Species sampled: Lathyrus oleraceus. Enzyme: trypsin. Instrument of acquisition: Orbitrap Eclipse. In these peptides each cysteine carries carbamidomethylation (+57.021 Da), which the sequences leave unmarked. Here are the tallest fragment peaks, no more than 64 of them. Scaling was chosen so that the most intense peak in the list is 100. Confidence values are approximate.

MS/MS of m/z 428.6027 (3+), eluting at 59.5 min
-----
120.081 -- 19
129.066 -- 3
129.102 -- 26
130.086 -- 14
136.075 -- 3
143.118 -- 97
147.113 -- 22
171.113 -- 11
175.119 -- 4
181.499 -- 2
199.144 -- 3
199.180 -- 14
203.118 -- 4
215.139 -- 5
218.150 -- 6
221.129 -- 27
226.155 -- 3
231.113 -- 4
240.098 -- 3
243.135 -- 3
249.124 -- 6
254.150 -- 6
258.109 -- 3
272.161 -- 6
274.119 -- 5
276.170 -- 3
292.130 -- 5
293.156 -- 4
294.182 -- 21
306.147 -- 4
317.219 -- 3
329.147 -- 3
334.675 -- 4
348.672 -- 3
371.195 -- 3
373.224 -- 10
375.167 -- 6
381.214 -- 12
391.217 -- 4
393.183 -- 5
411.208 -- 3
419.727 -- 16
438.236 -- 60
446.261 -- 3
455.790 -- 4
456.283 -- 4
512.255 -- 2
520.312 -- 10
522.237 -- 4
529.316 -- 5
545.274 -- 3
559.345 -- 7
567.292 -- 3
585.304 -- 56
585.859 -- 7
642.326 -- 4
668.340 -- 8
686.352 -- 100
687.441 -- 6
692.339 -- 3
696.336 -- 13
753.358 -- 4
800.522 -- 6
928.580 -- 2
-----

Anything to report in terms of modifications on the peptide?
No modification to report.

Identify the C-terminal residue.
Lysine, i.e. K.

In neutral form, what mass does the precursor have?
First m/z − 1.00728, then × 3: 1282.786 Da.

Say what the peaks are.
147.113	y1
218.150	y2
317.219	y3
446.261	y4
559.345	y5
687.441	y6
800.522	y7
928.580	y8
529.316	y9 2+
585.859	y10 2+
129.102	y1-H2O
130.086	y1-NH3
455.790	y8-H2O 2+
456.283	y8-NH3 2+
520.312	y9-H2O 2+
199.180	a2

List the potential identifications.
- LIEQLKLEVAK	99%
Probably co-isolated: GLTFGSFK/2 at m/z 428.73, with b2 171.113, b3 272.161, y2 294.182, y3 381.214, y4 438.236, y5 585.304, y6 686.352